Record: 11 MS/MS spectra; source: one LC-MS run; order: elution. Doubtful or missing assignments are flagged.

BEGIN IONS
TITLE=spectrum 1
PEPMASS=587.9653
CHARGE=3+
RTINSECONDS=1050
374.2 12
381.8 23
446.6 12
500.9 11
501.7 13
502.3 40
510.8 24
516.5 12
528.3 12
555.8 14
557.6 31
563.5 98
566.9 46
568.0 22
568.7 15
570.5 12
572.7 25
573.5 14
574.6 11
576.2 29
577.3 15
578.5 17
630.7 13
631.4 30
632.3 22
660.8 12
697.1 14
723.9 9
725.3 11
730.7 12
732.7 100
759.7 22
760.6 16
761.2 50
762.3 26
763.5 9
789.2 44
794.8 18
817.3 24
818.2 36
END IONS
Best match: GKGMQIDTD(cam)TLEIQR
Certainty: 35%
Other possibilities: GKGMQID(cam)TDTLEIQR - 10%; (cam)-GKGMQIDTDTLEIQR - 5%
Measured neutral mass: 1760.874 Da
Annotation under the best match:
  789.2 y13 2+
  502.3 b5 or b9 2+
  630.7 y10 2+
  730.7 b13 2+
  374.2 b4
  528.3 y4-NH3

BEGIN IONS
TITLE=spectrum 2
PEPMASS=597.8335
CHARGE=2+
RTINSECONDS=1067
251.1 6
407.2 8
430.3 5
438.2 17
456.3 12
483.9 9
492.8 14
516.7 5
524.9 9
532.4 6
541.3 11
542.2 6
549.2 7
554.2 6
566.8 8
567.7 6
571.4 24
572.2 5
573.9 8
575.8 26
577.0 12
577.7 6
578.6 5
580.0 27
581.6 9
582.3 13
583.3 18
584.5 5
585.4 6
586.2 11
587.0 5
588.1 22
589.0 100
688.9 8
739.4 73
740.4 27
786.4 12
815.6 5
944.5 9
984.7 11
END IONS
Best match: PLSGTPAPNK(cam)R
Certainty: 35%
Measured neutral mass: 1193.652 Da
Annotation:
  589.0 parent-H2O 2+
  739.4 y6
  740.4 y6 13C
  571.4 y4
  438.2 b5-H2O
  492.8 y9 2+
  456.3 b5 or y3-H2O
  984.7 y9
  572.2 y4 13C

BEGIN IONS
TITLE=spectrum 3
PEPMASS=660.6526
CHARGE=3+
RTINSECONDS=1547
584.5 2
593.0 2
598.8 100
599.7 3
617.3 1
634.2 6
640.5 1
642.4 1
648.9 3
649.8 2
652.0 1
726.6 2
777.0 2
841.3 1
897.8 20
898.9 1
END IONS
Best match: GEP(ox)GATGVQGPP(ox)GPAGEEGKR
Certainty: 35%
Measured neutral mass: 1978.936 Da
Annotation:
  598.8 y19 3+
  897.8 y19 2+
  726.6 y15 2+

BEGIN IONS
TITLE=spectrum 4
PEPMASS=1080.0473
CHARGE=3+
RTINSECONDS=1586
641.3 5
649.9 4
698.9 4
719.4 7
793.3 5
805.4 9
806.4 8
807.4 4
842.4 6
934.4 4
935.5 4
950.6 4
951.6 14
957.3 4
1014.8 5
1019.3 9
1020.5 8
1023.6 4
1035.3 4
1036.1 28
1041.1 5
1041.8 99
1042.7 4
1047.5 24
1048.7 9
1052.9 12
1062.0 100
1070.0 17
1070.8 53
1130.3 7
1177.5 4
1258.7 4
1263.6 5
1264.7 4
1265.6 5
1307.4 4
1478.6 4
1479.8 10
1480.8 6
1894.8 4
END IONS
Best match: QGYEEEEDDDDDDGDDDS(ph)TEHVHQAHR
Certainty: 60%
Other possibilities: QGYEEEEDDDDDDGDDDST(ph)EHVHQAHR - 25%
Measured neutral mass: 3237.120 Da
Annotation under the best match:
  1047.5 parent-H3PO4 3+
  719.4 b6-NH3
  842.4 y14 2+
  641.3 y10 2+
  793.3 y14-H3PO4 2+
  1014.8 y17 2+
  1263.6 y10-H2O
  698.9 y11 2+
  957.3 y16 2+
  1023.6 y18-H3PO4 2+
  1264.7 y10-H2O 13C
  649.9 y11-H3PO4 2+

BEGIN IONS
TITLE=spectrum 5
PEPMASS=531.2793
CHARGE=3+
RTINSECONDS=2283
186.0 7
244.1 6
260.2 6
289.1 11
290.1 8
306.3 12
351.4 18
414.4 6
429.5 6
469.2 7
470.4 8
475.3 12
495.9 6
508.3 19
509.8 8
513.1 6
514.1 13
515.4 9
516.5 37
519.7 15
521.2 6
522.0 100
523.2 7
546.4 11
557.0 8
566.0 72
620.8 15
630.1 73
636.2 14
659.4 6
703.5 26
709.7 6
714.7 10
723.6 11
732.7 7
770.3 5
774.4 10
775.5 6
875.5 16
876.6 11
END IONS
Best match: WFKN(deam)GQEIRPSTK
Certainty: 95%
Matched intensity: 38%
Measured neutral mass: 1590.816 Da
Annotation:
  630.1 y11 2+
  566.0 y10 2+
  703.5 y12 2+
  508.3 y9 2+
  351.4 y6 2+
  306.3 a2
  289.1 b4 2+
  723.6 b12 2+

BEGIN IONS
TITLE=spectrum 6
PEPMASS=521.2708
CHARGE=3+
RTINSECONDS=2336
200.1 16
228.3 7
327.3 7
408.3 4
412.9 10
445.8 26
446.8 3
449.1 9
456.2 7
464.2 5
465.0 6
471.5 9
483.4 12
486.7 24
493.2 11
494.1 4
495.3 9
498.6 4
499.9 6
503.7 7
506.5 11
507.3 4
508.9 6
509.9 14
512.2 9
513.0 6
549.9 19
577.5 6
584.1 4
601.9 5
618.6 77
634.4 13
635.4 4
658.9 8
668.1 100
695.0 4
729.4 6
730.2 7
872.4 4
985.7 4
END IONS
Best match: NLVHIITHGEEK(cam)D
Certainty: 25%
Other possibilities: NLVHIITHGE(cam)EKD - 15%; NLVHIITHGEE(cam)KD - 15%; NLVHIITHGEEKD(cam) - 15%
Measured neutral mass: 1560.791 Da
Annotation under the best match:
  668.1 y11 2+
  618.6 y10 2+
  445.8 y11 3+
  549.9 y9 2+
  634.4 y5
  483.4 y12 3+
  493.2 y8 2+ or b9 2+
  412.9 y10 3+
  658.9 y11-H2O 2+
  228.3 b2
  327.3 b3
  577.5 b5
  465.0 b8 2+
  635.4 y5 13C
  985.7 b9
  872.4 y7

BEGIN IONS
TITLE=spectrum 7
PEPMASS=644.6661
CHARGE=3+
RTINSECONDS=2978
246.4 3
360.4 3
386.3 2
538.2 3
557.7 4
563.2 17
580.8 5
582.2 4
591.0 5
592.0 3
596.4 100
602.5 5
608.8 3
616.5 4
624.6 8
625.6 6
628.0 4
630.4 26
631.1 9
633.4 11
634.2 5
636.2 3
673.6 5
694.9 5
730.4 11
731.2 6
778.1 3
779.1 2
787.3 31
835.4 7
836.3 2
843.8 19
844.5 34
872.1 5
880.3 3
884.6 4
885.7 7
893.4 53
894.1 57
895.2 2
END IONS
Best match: LRDWHHEVSAR(cit)ALNVQ
Certainty: 40%
Measured neutral mass: 1930.976 Da
Annotation:
  596.4 b15 3+
  893.4 b15 2+
  787.3 b13 2+
  843.8 b14 2+
  563.2 b14 3+
  730.4 b12 2+
  694.9 b11 2+
  580.8 b9 2+
  616.5 b10 2+
  360.4 y3

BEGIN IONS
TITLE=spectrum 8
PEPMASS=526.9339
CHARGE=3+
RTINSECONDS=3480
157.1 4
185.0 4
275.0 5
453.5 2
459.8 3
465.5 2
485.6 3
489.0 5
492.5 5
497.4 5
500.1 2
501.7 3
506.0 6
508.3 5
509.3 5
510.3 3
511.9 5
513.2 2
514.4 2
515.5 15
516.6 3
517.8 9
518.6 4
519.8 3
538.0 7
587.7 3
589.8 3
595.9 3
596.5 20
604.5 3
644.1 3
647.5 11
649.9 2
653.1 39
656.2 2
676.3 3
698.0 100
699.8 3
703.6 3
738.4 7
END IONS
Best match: AITDAAMMAE(cam)ELKK
Certainty: 25%
Other possibilities: AITDAAMM(cam)AEELKK - 25%; AITDAAMMAEE(cam)LKK - 10%
Measured neutral mass: 1577.780 Da
Annotation under the best match:
  698.0 y12 2+
  653.1 b12 2+
  596.5 b11 2+
  647.5 y11 2+
  275.0 y2
  157.1 a2
  185.0 b2
  589.8 y10 2+
  656.2 b7-H2O

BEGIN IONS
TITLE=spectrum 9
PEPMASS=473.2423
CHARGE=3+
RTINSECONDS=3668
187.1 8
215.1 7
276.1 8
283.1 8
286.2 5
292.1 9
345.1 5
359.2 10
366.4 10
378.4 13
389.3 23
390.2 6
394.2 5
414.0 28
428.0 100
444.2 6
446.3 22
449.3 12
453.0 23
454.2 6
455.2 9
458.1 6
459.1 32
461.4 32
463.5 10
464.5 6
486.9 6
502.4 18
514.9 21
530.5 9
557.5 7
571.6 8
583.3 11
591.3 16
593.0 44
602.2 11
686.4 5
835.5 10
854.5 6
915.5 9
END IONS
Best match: KFIDC(cam)TLKAGDK + a sodium ion in place of a proton (+21.982 Da) (site open)
Certainty: 40%
Measured neutral mass: 1416.705 Da
Annotation:
  389.3 b3
  514.9 b8 2+
  276.1 b2
  571.6 y10 2+
  686.4 b5
  394.2 b6 2+

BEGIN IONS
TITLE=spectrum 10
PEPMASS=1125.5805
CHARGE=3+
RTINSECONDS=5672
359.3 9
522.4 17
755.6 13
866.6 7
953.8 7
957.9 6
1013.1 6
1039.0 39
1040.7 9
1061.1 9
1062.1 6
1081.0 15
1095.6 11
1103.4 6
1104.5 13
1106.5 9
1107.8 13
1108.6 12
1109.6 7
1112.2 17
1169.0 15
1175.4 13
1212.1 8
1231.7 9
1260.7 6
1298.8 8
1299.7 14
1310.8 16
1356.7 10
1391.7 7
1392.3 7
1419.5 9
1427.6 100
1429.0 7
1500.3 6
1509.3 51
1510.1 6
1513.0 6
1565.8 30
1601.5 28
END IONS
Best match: no peptide assigned
Measured neutral mass: 3373.720 Da

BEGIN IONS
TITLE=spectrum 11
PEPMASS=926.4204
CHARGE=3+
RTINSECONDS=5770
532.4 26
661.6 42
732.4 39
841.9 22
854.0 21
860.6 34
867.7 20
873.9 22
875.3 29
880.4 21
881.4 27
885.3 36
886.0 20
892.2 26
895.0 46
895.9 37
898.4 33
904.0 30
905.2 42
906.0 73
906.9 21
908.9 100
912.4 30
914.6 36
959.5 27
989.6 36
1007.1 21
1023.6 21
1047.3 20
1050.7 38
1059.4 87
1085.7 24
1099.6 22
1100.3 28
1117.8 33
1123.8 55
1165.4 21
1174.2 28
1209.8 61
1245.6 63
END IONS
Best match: AIM(ox)T(-h2o)YVSC(cam)FYHAFAGAEQAETAANR
Certainty: 80%
Measured neutral mass: 2776.239 Da
Annotation:
  1059.4 b19 2+
  1209.8 b22 2+
  1123.8 b20 2+
  895.0 b16 2+
  661.6 y6
  732.4 y7
  989.6 y9
  860.6 y8
  1117.8 y11
  1174.2 b21 2+
  959.5 b17 2+
  532.4 y5
  1099.6 y11-H2O
  854.0 y16 2+
  1165.4 b21-H2O 2+
  1023.6 b18 2+
  886.0 b16-H2O 2+

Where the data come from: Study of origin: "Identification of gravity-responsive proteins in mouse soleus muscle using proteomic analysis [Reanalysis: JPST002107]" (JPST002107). The sample comes from Mus musculus. Recorded for this sample: strain: C57BL/6J; material: soleus muscle; treatment: hypergravity. The protein sample was treated with trypsin for digestion. Tandem mass spectra were obtained on LTQ Orbitrap Elite. Fragment tolerance: 0.5 m/z.